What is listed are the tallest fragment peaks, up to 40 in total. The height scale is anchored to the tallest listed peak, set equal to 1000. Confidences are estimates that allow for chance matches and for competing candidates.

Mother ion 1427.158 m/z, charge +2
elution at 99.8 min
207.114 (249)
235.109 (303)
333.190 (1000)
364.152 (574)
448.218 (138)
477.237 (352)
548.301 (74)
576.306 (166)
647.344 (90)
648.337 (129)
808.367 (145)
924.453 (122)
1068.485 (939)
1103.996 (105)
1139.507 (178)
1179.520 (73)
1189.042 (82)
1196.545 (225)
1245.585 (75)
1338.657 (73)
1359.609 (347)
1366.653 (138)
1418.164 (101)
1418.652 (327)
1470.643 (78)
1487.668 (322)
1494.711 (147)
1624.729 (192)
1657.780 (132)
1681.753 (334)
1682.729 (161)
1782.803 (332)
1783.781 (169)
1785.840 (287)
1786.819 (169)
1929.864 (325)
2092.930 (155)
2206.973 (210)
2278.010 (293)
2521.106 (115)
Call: AYELVANYFTGHQYQPYC[Carbamidomethyl]SIDGTR
Probability: 99%
Could also be: none found
Modifications: carbamidomethylation on C18; Intensity explained: 93%; Measured neutral mass: 2852.301 Da; Residues whose order the peaks leave open: A1-Y2, P16-Y17, S19-I20, G22-R24
What each peak is: y3 333.190, y4 448.218, y6 648.337, y7 808.367, y9 1068.485, y10 1196.545, y11 1359.609, y12 1487.668, y13 1624.729, y14 1681.753, y15 1782.803, y16 1929.864, y17 2092.930, y18 2206.973, y18^2 1103.996, y19 2278.010, y19^2 1139.507, y20^2 1189.042, y21^2 1245.585, b2 235.109, b3 364.152, b4 477.237, b5 576.306, b6 647.344, b8 924.453, b12 1366.653, b13 1494.711, b14 1657.780, b15 1785.840, y10-NH3 1179.520, y12-NH3 1470.643, a2 207.114, a12 1338.657, prec-H2O^2 1418.164, prec-NH3^2 1418.652

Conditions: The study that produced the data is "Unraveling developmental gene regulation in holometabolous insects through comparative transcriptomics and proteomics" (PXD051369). Organism(s): Bombyx mori. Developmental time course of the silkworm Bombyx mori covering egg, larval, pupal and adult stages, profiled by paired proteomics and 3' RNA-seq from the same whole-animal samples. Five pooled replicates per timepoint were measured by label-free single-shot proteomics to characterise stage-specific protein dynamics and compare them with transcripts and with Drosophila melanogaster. Experimental condition: material: whole animal; time: egg, freshly laid (white); stage: egg. Cleaved with trypsin. Instrument used: Orbitrap Exploris 480. Fragmentation used: HCD.